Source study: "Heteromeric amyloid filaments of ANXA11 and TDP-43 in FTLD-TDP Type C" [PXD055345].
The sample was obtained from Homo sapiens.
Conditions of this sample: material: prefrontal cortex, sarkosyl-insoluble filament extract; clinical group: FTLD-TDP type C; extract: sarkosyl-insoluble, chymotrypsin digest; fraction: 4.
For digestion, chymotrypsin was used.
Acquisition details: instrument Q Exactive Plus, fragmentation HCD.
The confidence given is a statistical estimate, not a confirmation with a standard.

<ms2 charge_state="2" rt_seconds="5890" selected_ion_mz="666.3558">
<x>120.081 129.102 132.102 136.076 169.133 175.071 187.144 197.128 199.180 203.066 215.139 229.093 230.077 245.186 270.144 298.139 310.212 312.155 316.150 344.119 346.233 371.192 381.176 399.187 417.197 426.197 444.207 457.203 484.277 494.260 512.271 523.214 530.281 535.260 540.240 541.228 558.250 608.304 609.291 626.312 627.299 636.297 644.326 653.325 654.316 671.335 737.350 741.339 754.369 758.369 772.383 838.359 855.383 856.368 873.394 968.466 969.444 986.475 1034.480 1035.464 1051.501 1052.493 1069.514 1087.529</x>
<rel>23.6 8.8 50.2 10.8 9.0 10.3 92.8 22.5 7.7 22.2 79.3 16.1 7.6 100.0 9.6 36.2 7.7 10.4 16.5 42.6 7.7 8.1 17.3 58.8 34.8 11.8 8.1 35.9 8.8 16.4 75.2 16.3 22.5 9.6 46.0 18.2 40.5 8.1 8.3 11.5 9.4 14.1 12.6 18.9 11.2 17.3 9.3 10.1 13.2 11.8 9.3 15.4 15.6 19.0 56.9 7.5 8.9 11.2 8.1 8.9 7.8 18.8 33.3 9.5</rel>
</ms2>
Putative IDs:
* N(+0.98)SLTINNDITLL - 99%
Modified residues: deamidation on N1
Molecular formula: C57H98N14O22
Calculated mass: 1330.6980 Da
Share of listed intensity explained: 68%
Bond coverage: 10 of 11
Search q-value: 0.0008
Protein: Chymotrypsinogen A (P00766)
Protein's organism: Bos taurus
Precursor neutral mass: 1330.697 Da
Interpreted peaks:
  132.102 y1
  175.071 a2
  187.144 LT-CO internal
  197.128 LT-H2O internal
  203.066 b2
  215.139 LT internal
  229.093 NN internal
  230.077 ND internal
  245.186 y2
  298.139 b3-H2O
  316.150 b3
  344.119 NND internal
  346.233 y3
  399.187 b4-H2O
  417.197 b4
  444.207 NDIT internal
  457.203 INND internal
  512.271 b5-H2O
  530.281 b5
  626.312 b6-H2O
  627.299 b6-NH3
  644.326 b6
  741.339 b7-NH3
  758.369 b7
  855.383 b8-H2O
  856.368 b8-NH3
  873.394 b8
  968.466 b9-H2O
  969.444 b9-NH3
  986.475 b9
  1069.514 b10-H2O
  1087.529 b10